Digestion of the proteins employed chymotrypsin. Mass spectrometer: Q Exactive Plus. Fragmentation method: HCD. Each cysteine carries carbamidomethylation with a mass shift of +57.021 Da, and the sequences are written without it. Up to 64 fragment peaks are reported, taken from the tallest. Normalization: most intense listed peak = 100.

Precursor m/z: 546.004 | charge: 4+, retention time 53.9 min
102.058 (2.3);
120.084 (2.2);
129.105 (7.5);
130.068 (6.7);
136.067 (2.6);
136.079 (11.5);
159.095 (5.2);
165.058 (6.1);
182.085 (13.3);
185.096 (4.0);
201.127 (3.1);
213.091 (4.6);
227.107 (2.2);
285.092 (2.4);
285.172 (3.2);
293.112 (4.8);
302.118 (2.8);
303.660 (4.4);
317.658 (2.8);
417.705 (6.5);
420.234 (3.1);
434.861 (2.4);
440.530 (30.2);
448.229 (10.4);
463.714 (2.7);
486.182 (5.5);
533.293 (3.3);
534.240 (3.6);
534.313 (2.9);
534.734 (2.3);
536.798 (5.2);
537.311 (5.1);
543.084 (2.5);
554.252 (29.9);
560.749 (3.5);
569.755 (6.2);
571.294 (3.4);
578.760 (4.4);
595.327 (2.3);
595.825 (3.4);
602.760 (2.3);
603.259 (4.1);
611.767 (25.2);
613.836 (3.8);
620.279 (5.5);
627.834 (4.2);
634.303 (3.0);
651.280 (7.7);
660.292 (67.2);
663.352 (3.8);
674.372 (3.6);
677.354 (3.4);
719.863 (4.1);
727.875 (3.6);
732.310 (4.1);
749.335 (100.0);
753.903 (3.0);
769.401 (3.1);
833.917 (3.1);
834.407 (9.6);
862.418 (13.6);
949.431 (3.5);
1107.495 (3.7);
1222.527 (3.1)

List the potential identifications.
RQYWDIPDGTDCHRKAY
Confidence: 99%

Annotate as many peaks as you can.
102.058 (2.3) unassigned;
120.084 (2.2) unassigned;
129.105 (7.5) unassigned;
130.068 (6.7) unassigned;
136.067 (2.6) unassigned;
136.079 (11.5) unassigned;
159.095 (5.2) unassigned;
165.058 (6.1) unassigned;
182.085 (13.3) unassigned;
185.096 (4.0) unassigned;
201.127 (3.1) unassigned;
213.091 (4.6) unassigned;
227.107 (2.2) unassigned;
285.092 (2.4) unassigned;
285.172 (3.2) unassigned;
293.112 (4.8) unassigned;
302.118 (2.8) unassigned;
303.660 (4.4) unassigned;
317.658 (2.8) b4^2+;
417.705 (6.5) y6^2+;
420.234 (3.1) a3;
434.861 (2.4) unassigned;
440.530 (30.2) y11^3+;
448.229 (10.4) b3;
463.714 (2.7) unassigned;
486.182 (5.5) internal-PDGTD;
533.293 (3.3) unassigned;
534.240 (3.6) unassigned;
534.313 (2.9) unassigned;
534.734 (2.3) unassigned;
536.798 (5.2) unassigned;
537.311 (5.1) y4;
543.084 (2.5) unassigned;
554.252 (29.9) y9^2+;
560.749 (3.5) unassigned;
569.755 (6.2) unassigned;
571.294 (3.4) unassigned;
578.760 (4.4) unassigned;
595.327 (2.3) unassigned;
595.825 (3.4) unassigned;
602.760 (2.3) y10-18^2+;
603.259 (4.1) y10-17^2+;
611.767 (25.2) y10^2+;
613.836 (3.8) unassigned;
620.279 (5.5) unassigned;
627.834 (4.2) unassigned;
634.303 (3.0) b4;
651.280 (7.7) y11-18^2+;
660.292 (67.2) y11^2+;
663.352 (3.8) unassigned;
674.372 (3.6) y5;
677.354 (3.4) unassigned;
719.863 (4.1) unassigned;
727.875 (3.6) unassigned;
732.310 (4.1) b5-17;
749.335 (100.0) b5;
753.903 (3.0) unassigned;
769.401 (3.1) unassigned;
833.917 (3.1) unassigned;
834.407 (9.6) y6;
862.418 (13.6) b6;
949.431 (3.5) y7;
1107.495 (3.7) y9;
1222.527 (3.1) y10

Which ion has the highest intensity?
At m/z 749.335 the ion is b5, which denotes the first 5 residues (RQYWD), charge 1+.

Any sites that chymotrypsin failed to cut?
Yes; the enzyme missed 2, after Y3 and W4.

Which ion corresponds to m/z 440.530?
The peak at m/z 440.530 comes from y11^3+, that is, the last 11 residues (PDGTDCHRKAY), charge 3+.

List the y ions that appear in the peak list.
y4, y5, y6, y7, y9, y10 and y11.